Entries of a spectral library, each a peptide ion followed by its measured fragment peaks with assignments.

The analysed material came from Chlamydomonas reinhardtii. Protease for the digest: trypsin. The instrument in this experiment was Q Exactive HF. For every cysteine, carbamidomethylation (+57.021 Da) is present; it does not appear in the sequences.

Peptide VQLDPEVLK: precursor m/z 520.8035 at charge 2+
• 117.103   34
• 129.103   12 "y1-H2O"
• 147.113   20 "y1"
• 155.118   18
• 175.119   30
• 183.113   26
• 185.165   11
• 194.081   18
• 197.129   16
• 200.140   145 "a2"
• 210.026   28
• 211.108   46 "b2-NH3"
• 227.103   74
• 228.134   134 "b2"
• 250.154   15
• 260.197   43 "y2"
• 293.184   13 "y5++"
• 298.176   19
• 299.061   49
• 326.171   169 "int. LDP"
• 339.166   19
• 341.219   37 "b3"
• 342.130   60 "int. DPE"
• 345.225   52
• 345.977   12
• 359.265   73 "y3"
• 398.184   12
• 411.262   28
• 414.201   17
• 437.203   16
• 439.257   70 "int. PEVL"
• 441.197   51 "int. DPEV"
• 455.215   41 "int. LDPE"
• 457.255   26
• 462.265   73 "y8-H2O++"
• 474.266   25
• 488.309   21 "y4"
• 497.254   17
• 526.286   23
• 538.256   11
• 554.282   117
• 566.248   46
• 567.349   14 "y5-H2O"
• 571.283   41
• 585.361   763 "y5"
• 588.308   173
• 664.329   50 "b6-H2O"
• 667.373   47
• 682.350   29
• 684.366   19
• 701.393   430
• 747.457   37
• 814.478   999
• 924.505   120 "y8-NH3"
• 937.548   156
Confidence: almost certain, 99%

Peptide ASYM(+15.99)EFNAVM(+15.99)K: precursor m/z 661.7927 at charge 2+
• 110.072   43
• 120.081   42 "immonium F"
• 125.071   26
• 129.102   121 "y1-H2O"
• 136.076   370 "immonium Y"
• 147.114   74 "y1"
• 155.083   21
• 158.093   21
• 159.078   28 "b2"
• 160.043   75
• 173.129   39
• 175.120   160
• 178.053   239
• 185.165   67
• 192.999   29
• 201.087   40
• 201.124   98
• 210.025   999
• 213.086   20
• 217.109   29
• 223.108   77
• 230.082   72
• 234.146   29
• 241.155   65
• 247.112   39
• 252.133   34
• 254.150   119
• 263.138   50
• 272.161   59
• 274.187   323
• 276.137   53 "y2-H2O"
• 281.077   48
• 282.181   86
• 294.149   385 "y2"
• 304.129   124 "b3-H2O"
• 304.773   70
• 311.106   81
• 312.192   96
• 322.141   88 "b3"
• 329.220   40 "y3-CH4SO"
• 333.157   69 "int. FNA"
• 353.219   190
• 393.219   156 "y3"
• 401.176   62
• 415.189   86
• 416.742   61
• 436.259   137
• 450.215   84
• 498.302   90
• 498.700   90
• 515.311   148
• 533.266   113
• 578.299   291 "y5"
• 609.236   138
• 616.353   172
• 618.336   178
• 624.316   164
• 643.353   133
• 725.369   511 "y6"
• 790.407   632
• 831.481   233
• 854.397   288
• 937.448   702 "y8-CH4SO"
• 956.569   383
Confidence: almost certain, 99%

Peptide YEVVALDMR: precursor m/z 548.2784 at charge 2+
• 136.076   153 "immonium Y"
• 167.107   12
• 171.149   24 "int. VV-CO"
• 175.119   34 "y1"
• 199.144   14 "int. VV"
• 202.086   26
• 210.025   90
• 229.119   10 "int. EV"
• 265.118   304 "a2"
• 270.181   20 "int. VVA"
• 289.133   27 "y2-NH3"
• 293.113   356 "b2"
• 300.155   23 "int. ALD"
• 306.159   517 "y2"
• 310.176   11
• 319.103   12
• 323.148   15
• 337.115   53
• 392.182   60 "b3"
• 399.224   20 "int. EVVA"
• 404.160   31 "y3-NH3"
• 421.185   34 "y3"
• 517.243   24 "y4-NH3"
• 528.854   51
• 534.270   82 "y4"
• 588.283   42 "y5-NH3"
• 605.308   462 "y5"
• 704.375   721 "y6"
• 803.444   999 "y7"
• 914.474   69 "y8-H2O"
• 932.486   264 "y8"
Confidence: almost certain, 99%

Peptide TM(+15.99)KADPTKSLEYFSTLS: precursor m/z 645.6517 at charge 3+
• 102.056   44 "immonium E"
• 106.050   53 "y1"
• 110.071   23
• 112.076   17
• 115.081   107
• 120.081   392 "immonium F"
• 121.102   17
• 123.081   91
• 129.102   356
• 130.086   29
• 133.061   30
• 136.076   319 "immonium Y"
• 139.075   27
• 143.081   20
• 147.113   45
• 150.055   22
• 151.112   25
• 157.097   35
• 157.134   77
• 161.094   22
• 163.074   20
• 169.085   61
• 173.129   57
• 175.119   147
• 178.053   184
• 179.106   37
• 181.122   29
• 187.144   35
• 201.123   151 "y2-H2O"
• 210.026   940
• 210.281   42
• 212.021   28
• 214.054   106
• 215.140   132
• 219.134   160 "y2"
• 227.062   36
• 243.135   104
• 249.092   216 "b2"
• 265.117   65
• 267.639   42
• 277.104   59
• 283.108   47
• 283.142   104
• 291.157   84
• 293.113   81
• 304.787   87
• 327.202   97 "int. PTK"
• 338.864   74
• 377.191   81 "b3"
• 409.220   152
• 437.218   125
• 448.223   120 "b4"
• 454.203   120
• 512.154   142
• 563.252   942 "b5"
• 609.804   227 "b11++"
• 647.387   999
• 671.318   234
• 681.711   267
• 691.338   737 "b12++"
• 761.361   310 "b7"
• 779.061   688
• 1021.539   470
• 1114.577   479
Confidence: almost certain, 99%